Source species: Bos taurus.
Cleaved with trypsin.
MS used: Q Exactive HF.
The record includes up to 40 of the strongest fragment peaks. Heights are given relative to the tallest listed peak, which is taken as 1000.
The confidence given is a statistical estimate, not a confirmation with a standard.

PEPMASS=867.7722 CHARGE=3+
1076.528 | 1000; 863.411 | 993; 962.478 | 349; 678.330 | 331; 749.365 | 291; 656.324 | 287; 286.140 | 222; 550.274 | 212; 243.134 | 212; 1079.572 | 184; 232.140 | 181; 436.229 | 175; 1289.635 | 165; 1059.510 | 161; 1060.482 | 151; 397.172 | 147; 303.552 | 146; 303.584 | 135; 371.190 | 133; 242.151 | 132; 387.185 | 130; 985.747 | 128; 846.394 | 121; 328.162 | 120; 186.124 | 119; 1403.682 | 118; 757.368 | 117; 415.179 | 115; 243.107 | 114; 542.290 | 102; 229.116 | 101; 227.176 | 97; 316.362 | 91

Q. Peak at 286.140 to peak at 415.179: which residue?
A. Difference 129.039, in line with glutamate (E) (residue mass 129.043).

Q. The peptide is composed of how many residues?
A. It has 24 residues.

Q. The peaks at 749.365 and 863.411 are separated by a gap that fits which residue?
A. The step is 114.046; asparagine (N) has residue mass 114.043 and matches it.

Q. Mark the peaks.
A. int. LL (227.18) | int. DL (229.12) | y2 (232.14) | int. QL (242.15) | int. QN (243.11) | int. LE (243.13) | b3 (286.14) | int. NNV (328.16) | int. LEQ (371.19) | a4 (387.19) | b4-H2O (397.17) | b4 (415.18) | y4 (436.23) | y5 (550.27) | b6 (656.32) | y6 (678.33) | y7 (749.37) | b7 (757.37) | y8-NH3 (846.39) | y8 (863.41) | y9 (962.48) | y10-NH3 (1059.51) | y10 (1076.53) | y12 (1289.64) | y13 (1403.68)

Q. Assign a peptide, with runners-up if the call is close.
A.
#1 GDLEQLTSLLQNNVNVNAQNGFGR (confident, 99%)

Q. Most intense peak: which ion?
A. m/z 1076.528 is identified as y10, representing the last 10 residues (NVNAQNGFGR), charge 1+.

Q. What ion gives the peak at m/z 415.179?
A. The peak at m/z 415.179 is b4: the first 4 residues (GDLE), charge 1+.

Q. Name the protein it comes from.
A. Cyclin-dependent kinase 4 inhibitor C (CDKN2C, A7MBB9), residues 16 to 39.